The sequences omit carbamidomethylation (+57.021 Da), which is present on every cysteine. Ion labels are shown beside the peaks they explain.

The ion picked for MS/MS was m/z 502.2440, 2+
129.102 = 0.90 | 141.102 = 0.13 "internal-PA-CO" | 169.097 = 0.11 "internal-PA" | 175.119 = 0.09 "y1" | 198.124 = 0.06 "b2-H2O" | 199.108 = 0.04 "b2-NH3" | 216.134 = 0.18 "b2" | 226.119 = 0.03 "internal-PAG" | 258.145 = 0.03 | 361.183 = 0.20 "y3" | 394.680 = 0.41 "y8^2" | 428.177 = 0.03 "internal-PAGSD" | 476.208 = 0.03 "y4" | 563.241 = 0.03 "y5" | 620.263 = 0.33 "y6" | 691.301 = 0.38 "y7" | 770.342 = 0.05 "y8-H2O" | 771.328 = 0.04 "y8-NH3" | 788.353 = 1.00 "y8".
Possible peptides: {"SKPAGSDGER": "near certain, 99%"}
Modified residues: none; Formula: C39H66N14O17; Precursor mass error: +0.4 ppm; Explained intensity: 77%; Backbone bonds with an ion: 7 of 9; Precursor neutral mass: 1002.473 Da; Order not fixed by the main ion series: S1-K2, G8-E9

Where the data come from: The sample was obtained from Homo sapiens. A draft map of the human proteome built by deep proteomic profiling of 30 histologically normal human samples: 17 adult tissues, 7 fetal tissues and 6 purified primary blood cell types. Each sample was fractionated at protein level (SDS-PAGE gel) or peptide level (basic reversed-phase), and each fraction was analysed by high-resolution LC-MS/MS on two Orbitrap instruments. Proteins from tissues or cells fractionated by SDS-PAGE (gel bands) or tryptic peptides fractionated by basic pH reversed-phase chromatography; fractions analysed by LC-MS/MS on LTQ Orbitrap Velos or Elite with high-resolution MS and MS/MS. Experimental condition: clinical group: histologically normal; time: adult; material: B cells; extract: basic reversed-phase peptide fractionation; method: basic reversed-phase fractionation, LTQ Orbitrap Elite; fraction: 08. The protease here was trypsin. The spectra were recorded with HCD fragmentation.